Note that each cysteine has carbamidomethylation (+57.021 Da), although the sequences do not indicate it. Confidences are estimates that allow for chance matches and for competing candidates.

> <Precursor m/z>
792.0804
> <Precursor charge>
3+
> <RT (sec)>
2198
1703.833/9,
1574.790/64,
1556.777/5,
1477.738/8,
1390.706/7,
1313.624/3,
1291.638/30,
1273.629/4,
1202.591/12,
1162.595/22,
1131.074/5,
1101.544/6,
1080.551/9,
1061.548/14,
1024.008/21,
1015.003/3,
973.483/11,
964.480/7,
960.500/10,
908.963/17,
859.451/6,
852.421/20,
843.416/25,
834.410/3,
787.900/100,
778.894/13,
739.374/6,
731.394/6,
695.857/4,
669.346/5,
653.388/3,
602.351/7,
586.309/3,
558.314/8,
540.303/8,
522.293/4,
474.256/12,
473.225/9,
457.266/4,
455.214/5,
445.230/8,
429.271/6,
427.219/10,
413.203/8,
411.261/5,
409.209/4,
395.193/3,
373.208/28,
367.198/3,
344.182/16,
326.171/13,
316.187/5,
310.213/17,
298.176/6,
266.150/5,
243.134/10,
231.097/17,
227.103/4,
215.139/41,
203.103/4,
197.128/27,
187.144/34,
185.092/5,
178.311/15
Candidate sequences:
- ITLTEIEPSVETTTQEKTPEK (prob. 99%)
Formula: C102H172N24O40 | Error: +1.3 ppm | Matched intensity: 91% | Backbone bonds with an ion: 18 of 20 | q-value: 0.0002 | Protein: Reticulon-1 (RTN1, Q16799) | Taxon: Homo sapiens
Explained peaks: y3 373.21, y4 474.26, y5 602.35, y6 731.39, y7 859.45, y8 960.50, y9 1061.55, y10 1162.60, y11 1291.64, y12 1390.71, y12++ 695.86, y13 1477.74, y13++ 739.37, y14 1574.79, y14++ 787.90, y15 1703.83, y15++ 852.42, y16++ 908.96, y17++ 973.48, y18++ 1024.01, y19++ 1080.55, y20++ 1131.07, b2 215.14, b4 429.27, b5 558.31, y11-H2O 1273.63, y14-H2O 1556.78, y14-H2O++ 778.89, y15-H2O++ 843.42, y17-H2O++ 964.48, y18-H2O++ 1015.00, b2-H2O 197.13, b3-H2O 310.21, b4-H2O 411.26, b5-H2O 540.30, b6-H2O 653.39, a2 187.14, internal PS 185.09, internal TT 203.10, internal EP 227.10, internal TE 231.10, internal EI 243.13, internal TLT-H2O 298.18, internal TLT 316.19, internal LTE-H2O 326.17, internal LTE 344.18, internal EPSV 413.20, internal IEPS 427.22, internal TLTE 445.23, internal LTEI 457.27, internal TEIE 473.23

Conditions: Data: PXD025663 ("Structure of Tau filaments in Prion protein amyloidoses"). Species sampled: Homo sapiens. Experimental condition: material: frontal cortex; clinical group: Alzheimer disease; extract: sarkosyl-insoluble Tau fraction. Digestion of the proteins employed trypsin. Fragmentation was carried out by HCD, with Orbitrap Fusion Lumos as the instrument.